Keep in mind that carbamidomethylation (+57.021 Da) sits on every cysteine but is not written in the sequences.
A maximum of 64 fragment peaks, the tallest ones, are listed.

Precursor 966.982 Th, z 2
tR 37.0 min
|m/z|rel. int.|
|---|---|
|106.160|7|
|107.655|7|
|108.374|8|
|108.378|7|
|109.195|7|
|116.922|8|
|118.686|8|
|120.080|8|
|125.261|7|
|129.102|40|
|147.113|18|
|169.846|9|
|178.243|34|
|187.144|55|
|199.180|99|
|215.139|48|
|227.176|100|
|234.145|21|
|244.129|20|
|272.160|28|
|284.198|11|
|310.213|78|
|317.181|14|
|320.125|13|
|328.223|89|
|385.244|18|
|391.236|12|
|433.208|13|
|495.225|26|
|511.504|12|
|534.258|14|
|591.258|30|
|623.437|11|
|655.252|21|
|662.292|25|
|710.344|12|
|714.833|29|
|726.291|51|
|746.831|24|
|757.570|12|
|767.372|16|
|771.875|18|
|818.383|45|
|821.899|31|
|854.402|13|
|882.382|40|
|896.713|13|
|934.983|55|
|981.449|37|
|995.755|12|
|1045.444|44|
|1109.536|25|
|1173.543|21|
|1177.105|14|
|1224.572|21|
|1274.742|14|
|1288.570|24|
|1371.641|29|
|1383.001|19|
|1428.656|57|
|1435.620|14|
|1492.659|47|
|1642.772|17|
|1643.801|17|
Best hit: IITIGFDKYGVACNM[+15.9949]SK
How sure: 0.50
Could also be: IITLGFDKYGVACNM[+15.9949]SK - 0.50
Observed mass: 1931.949 Da
Peaks accounted for, taking the likeliest candidate: 227.176 = b2, 199.180 = a2, 328.223 = b3, 310.213 = b3-H2O, 1428.656 = y13-CH4SO, 187.144 = int IT-CO, 934.983 = parent-CH4SO^2+, 726.291 = y6, 215.139 = int IT, 1492.659 = y13, 818.383 = y8-CH4SO, 1045.444 = y9, 882.382 = y8, 129.102 = y1-H2O, 981.449 = y9-CH4SO, 591.258 = y5-CH4SO, 1371.641 = y12-CH4SO, 714.833 = y13-CH4SO^2+, 272.160 = int TIG, 495.225 = y4, 1109.536 = y10-CH4SO, 662.292 = y6-CH4SO, 746.831 = y13^2+, 1288.570 = y11, 1224.572 = y11-CH4SO, 234.145 = y2, 655.252 = y5, 1173.543 = y10, 244.129 = int DK, 385.244 = int ITIG, 147.113 = y1, 317.181 = y3-CH4SO, 1435.620 = y12, 320.125 = int GFD, 433.208 = int IGFD, 120.080 = imm F

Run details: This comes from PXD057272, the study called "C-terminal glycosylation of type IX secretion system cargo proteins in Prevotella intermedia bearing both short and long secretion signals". Source species: Prevotella intermedia ATCC 25611 = DSM 20706. Recorded for this sample: strain: ATCC 25611; medium: brain-heart infusion and tryptic soy broth with hemin, vitamin K and cysteine; time: 24 h growth. Digestion enzyme: trypsin. MS instrument: Orbitrap Fusion Lumos.